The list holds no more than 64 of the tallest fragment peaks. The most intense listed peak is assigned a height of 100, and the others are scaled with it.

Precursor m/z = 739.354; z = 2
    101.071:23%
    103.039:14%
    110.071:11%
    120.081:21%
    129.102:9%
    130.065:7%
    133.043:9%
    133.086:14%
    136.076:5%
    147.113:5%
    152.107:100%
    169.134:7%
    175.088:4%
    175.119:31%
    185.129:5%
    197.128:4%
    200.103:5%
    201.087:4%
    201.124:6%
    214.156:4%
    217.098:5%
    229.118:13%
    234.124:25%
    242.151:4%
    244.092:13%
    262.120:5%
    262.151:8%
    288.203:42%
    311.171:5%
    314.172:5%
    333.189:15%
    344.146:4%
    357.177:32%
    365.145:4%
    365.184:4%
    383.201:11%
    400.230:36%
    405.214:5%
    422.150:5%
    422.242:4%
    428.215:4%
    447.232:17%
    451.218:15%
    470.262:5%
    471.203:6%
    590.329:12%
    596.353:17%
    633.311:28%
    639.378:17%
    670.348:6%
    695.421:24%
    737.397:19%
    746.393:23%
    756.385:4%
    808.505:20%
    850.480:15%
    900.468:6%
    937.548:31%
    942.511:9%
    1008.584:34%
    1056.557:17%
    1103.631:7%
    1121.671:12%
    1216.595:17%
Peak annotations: 175.119 y1, 262.151 y2, 333.189 y3, 447.232 y4, 633.311 y5, 746.393 y6, 942.511 y7, 1056.557 y8, 1216.595 y9, 262.120 b2, 422.150 b3, 365.184 y6-NH3++, 234.124 a2, 471.203 C(cam)NK(cr) internal, 120.081 immonium F, 133.043 immonium C(cam)
Putative peptide: NFC(cam)NK(cr)LWNASR
Assignment confidence: 0.99
Other candidates: none
Mods: carbamidomethylation on C3 and crotonylation on K5; Molecular formula: C65H96N20O18S; Calculated mass: 1476.6932 Da; Cleavages seen: 9 of 10; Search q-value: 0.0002; Protein match: Valine--tRNA ligase (valS, Q8XCB3); Position in protein: 640-650; Order not shown by the fragments: N1-F2

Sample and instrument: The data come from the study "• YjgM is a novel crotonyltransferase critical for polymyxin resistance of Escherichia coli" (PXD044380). The biological material was derived from Escherichia coli. The sample: material: whole-cell protein; genotype: wild type; extract: crotonyl-lysine peptide enrichment. Digestion was done with trypsin. The fragmentation method was HCD, and the measurements were made on Q Exactive.